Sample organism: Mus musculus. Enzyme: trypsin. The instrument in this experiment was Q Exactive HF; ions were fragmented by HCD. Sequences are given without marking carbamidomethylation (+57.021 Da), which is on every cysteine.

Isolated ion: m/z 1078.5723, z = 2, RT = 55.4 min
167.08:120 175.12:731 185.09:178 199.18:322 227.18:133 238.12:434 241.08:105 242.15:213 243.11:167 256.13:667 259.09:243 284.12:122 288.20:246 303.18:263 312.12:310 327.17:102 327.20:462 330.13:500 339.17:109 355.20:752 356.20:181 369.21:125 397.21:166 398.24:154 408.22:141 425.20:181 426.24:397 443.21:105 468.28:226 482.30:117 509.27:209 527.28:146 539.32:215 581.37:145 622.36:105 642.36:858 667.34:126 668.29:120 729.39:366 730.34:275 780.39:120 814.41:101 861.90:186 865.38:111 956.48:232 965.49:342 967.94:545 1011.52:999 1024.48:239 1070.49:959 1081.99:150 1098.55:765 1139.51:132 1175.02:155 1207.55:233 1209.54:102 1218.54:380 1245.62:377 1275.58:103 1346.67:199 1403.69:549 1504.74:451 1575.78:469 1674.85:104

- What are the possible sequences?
  LIPSAVATGTFSPNASPGAEIR
Match probability: 99%

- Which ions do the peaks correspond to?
  y10 1011.52
y6 642.36
y11 1098.55
int(PSAV) 355.20
y1 175.12
int(PSA) 256.13
y14 1403.69
y16 1575.78
y15 1504.74
int(PSA-18) 238.12
int(PSAVA) 426.24
y12 1245.62
y7 729.39
y20(2+) 965.49
a2 199.18
y2 288.20
y20-18(2+) 956.48
int(AVA) 242.15
y13 1346.67
int(PS) 185.09
int(PSAVAT) 527.28
b6 581.37
b2 227.18
int(IPSA) 369.21
int(PS-18) 167.08
b5 482.30
y17 1674.85
Likely also present: EEALQNISADDLPDSASQAAHPQDSAFSYR [z=3] - b2 259.09, b3 330.13, b4 443.21, y9 1070.49, y10 1207.55